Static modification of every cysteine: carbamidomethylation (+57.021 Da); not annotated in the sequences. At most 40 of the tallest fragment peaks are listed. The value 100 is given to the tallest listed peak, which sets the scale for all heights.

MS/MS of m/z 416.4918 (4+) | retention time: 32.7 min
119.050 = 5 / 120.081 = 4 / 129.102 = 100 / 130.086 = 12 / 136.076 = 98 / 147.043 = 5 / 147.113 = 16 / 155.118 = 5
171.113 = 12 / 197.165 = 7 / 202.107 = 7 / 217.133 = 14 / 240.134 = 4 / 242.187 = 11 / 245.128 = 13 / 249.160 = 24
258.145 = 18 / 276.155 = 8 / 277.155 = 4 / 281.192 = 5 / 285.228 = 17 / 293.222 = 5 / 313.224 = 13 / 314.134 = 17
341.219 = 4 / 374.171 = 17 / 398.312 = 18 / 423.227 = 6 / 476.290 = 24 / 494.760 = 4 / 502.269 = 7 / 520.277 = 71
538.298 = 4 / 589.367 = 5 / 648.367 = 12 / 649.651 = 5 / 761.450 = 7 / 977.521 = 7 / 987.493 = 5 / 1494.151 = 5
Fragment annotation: 147.113 is y1+ +K | 276.155 is y2+ +E | 423.227 is y3+ +F | 520.277 is y4+ +P | 648.367 is y5+ +K | 761.450 is y6+ +L | 977.521 is y8+ +TD | 277.155 is b2+ +YL | 476.290 is b4+ +KA | 589.367 is b5+ +L | 129.102 is y1-H2O+ | 130.086 is y1-NH3+ | 258.145 is y2-H2O+ | 502.269 is y4-H2O+ | 249.160 is a2+ | 217.133 is internal PF-CO | 242.187 is internal LK | 245.128 is internal PF | 313.224 is internal LKA | 314.134 is internal PTD | 374.171 is internal PFE | 120.081 is Imm-F | 136.076 is Imm-Y
Call: YLKALPTDLKPFEK (99%)
Molecular formula: C80H127N17O21; Mass error: -0.7 ppm; Bonds covered: 10 of 13; Protein: Glutathione S-transferase (GSTP1, B5XDI5); Measured neutral mass: 1661.938 Da; Stretches of unproven order: Y1-L2, K3-A4, T7-D8

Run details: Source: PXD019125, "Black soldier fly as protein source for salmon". The sample comes from Salmo salar. The study tested how diets with graded levels of black soldier fly larvae meal or paste, replacing part of the protein of a fishmeal and plant protein control diet, affect gut health, immune response and the skin mucus proteome of pre-smolt Atlantic salmon. Seven diets (two controls, three larvae meal levels, two larvae paste levels) were fed to triplicate tanks for seven weeks, and skin mucus from three fish per diet was analysed by label-free proteomics. Conditions of this sample: material: skin mucus; time: 7 weeks of feeding. Proteins were subjected to digestion with trypsin. The mass spectrometer used was Q Exactive, with HCD as the fragmentation method.